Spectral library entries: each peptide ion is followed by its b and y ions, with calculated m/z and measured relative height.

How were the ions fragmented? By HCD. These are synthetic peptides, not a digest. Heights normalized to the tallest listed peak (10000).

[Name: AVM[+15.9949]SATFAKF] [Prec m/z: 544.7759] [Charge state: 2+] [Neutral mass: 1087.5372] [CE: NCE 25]
m/z,I(rel),ion
1017.507,63,y9
923.466,240,b9
918.439,7651,y8
795.371,1057,b8
771.404,5596,y7
724.333,334,b7
684.372,1514,y6
613.334,2661,y5
577.265,554,b6
512.287,1265,y4
509.257,2561,y9^2+
476.217,634,b5
462.236,794,b9^2+
459.723,10000,y8^2+
405.180,648,b4
365.218,1333,y3
318.148,4080,b3
294.181,2908,y2
171.113,5811,b2
166.086,1661,y1

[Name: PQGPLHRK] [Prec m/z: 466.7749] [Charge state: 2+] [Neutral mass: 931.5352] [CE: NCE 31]
m/z,I(rel),ion
835.490,3035,y7
707.431,10000,y6
650.410,1726,y5
630.336,231,b6
440.273,724,y3
418.248,1046,y7^2+
393.722,290,b7^2+
354.219,744,y6^2+
325.708,184,y5^2+
303.214,159,y2
283.140,1082,b3
226.119,4177,b2
147.113,678,y1

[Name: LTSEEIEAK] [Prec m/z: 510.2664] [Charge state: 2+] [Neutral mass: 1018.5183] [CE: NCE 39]
m/z,I(rel),ion
906.441,2377,y8
805.394,5186,y7
718.362,1490,y6
589.319,2625,y5
560.256,851,b5
460.277,4150,y4
431.214,1147,b4
403.201,59,y7^2+
347.193,5820,y3
302.171,33,b3
218.150,10000,y2
215.139,5967,b2
147.113,3521,y1

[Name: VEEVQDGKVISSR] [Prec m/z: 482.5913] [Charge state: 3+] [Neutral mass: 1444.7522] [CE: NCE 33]
m/z,I(rel),ion
989.537,1499,y9
861.479,2722,y8
746.452,2131,y7
673.849,8774,y12^2+
609.328,10000,y11^2+
561.336,4146,y5
544.807,5215,y10^2+
495.272,3799,y9^2+
462.267,3799,y4
431.243,1554,y8^2+
373.730,1221,y7^2+
358.161,1655,b3
349.183,3652,y3
262.151,456,y2
229.118,7129,b2
175.119,5376,y1

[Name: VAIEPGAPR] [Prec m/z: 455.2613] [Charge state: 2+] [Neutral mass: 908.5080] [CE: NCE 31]
m/z,I(rel),ion
810.447,1115,y8
739.410,2180,y7
626.326,2213,y6
497.283,10000,y5
413.239,168,b4
400.230,704,y4
343.209,50,y3
284.197,904,b3
272.172,591,y2
249.145,2368,y5^2+
175.119,256,y1
171.113,2007,b2

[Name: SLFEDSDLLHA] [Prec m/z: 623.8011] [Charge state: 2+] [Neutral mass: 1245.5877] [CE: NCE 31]
m/z,I(rel),ion
1046.479,9946,y9
899.411,7637,y8
770.368,10000,y7
655.341,3442,y6
568.309,757,y5
523.743,880,y9^2+
453.282,1071,y4
348.192,1022,b3
340.198,2133,y3
227.114,8984,y2
201.123,7593,b2

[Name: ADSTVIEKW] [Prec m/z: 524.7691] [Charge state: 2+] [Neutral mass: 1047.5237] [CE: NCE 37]
m/z,I(rel),ion
977.494,460,y8
862.467,1180,y7
844.441,275,b8
775.435,1088,y6
674.387,3313,y5
575.319,5352,y4
474.219,450,b5
462.235,4382,y3
422.724,265,b8^2+
375.151,280,b4
337.697,301,y5^2+
333.192,10000,y2
274.103,1072,b3
205.097,2191,y1
187.071,8164,b2

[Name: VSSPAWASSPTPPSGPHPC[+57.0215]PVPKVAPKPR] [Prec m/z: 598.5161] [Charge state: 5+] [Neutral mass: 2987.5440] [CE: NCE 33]
m/z,I(rel),ion
1345.777,208,y12
1088.694,263,y10
1071.510,105,b11
1010.051,178,y19^2+
959.528,1209,y18^2+
911.001,1323,y17^2+
892.573,2671,y8
873.410,372,b9
862.475,401,y16^2+
818.959,282,y15^2+
795.520,308,y7
790.448,110,y14^2+
786.378,178,b8
735.065,144,y21^3+
706.054,366,y20^3+
699.346,372,b7
673.703,602,y19^3+
673.392,1121,y12^2+
667.425,1266,y6
640.021,10000,y18^3+
628.309,663,b6
624.866,179,y11^2+
607.670,3069,y17^3+
575.319,435,y16^3+
568.357,1495,y5
546.308,277,y15^3+
544.851,714,y10^2+
497.319,2235,y4
449.264,606,y12^3+
446.790,2328,y8^2+
442.230,634,b5
400.267,112,y3
371.193,272,b4
334.216,273,y6^2+
284.682,367,y5^2+
272.172,309,y2
249.163,404,y4^2+
187.108,721,b2
175.119,294,y1

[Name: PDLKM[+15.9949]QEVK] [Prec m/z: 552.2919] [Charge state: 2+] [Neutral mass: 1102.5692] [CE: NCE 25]
m/z,I(rel),ion
1006.524,770,y8
957.471,1632,b8
891.497,2104,y7
858.403,2332,b7
778.413,1394,y6
729.360,176,b6
650.318,1644,y5
601.301,227,b5
503.766,2178,y8^2+
503.282,381,y4
479.239,1190,b8^2+
454.266,750,b4
446.252,10000,y7^2+
429.705,518,b7^2+
389.710,151,y6^2+
375.224,220,y3
365.184,44,b6^2+
326.171,1333,b3
246.181,3203,y2
213.087,3274,b2
147.113,1963,y1

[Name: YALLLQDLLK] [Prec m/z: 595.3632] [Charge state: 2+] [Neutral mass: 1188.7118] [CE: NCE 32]
m/z,I(rel),ion
1026.656,1236,y9
955.619,3638,y8
930.529,38,b8
842.535,4473,y7
817.445,132,b7
729.451,6875,y6
702.419,25,b6
616.366,2277,y5
574.360,153,b5
488.308,1450,y4
478.313,160,y8^2+
461.276,810,b4
421.771,170,y7^2+
373.281,1107,y3
365.229,225,y6^2+
348.192,4678,b3
260.197,1168,y2
235.108,10000,b2
147.113,1075,y1

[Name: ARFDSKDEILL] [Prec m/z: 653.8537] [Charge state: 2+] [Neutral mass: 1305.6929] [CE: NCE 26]
m/z,I(rel),ion
1175.605,183,b10
1079.562,97,y9
1062.521,2708,b9
949.437,1515,b8
820.395,1121,b7
817.467,318,y7
730.435,48,y6
705.368,1195,b6
588.306,9854,b10^2+
577.273,629,b5
531.764,10000,b9^2+
490.241,1228,b4
487.313,90,y4
475.222,2300,b8^2+
410.701,729,b7^2+
375.214,109,b3
358.270,127,y3
245.186,2192,y2
228.146,406,b2
132.102,168,y1

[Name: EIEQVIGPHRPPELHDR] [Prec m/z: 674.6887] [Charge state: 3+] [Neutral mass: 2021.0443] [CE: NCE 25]
m/z,I(rel),ion
924.474,936,b16^2+
890.466,5400,y15^2+
863.437,964,y7
825.945,3564,y14^2+
761.916,3406,y13^2+
712.388,10000,b6
712.381,10000,y12^2+
655.839,9209,y11^2+
627.329,2878,y10^2+
599.304,2646,b5
580.315,984,b10^2+
510.273,884,y8^2+
500.235,817,b4
432.222,406,y7^2+
372.177,345,b3
243.134,1439,b2
175.119,1381,y1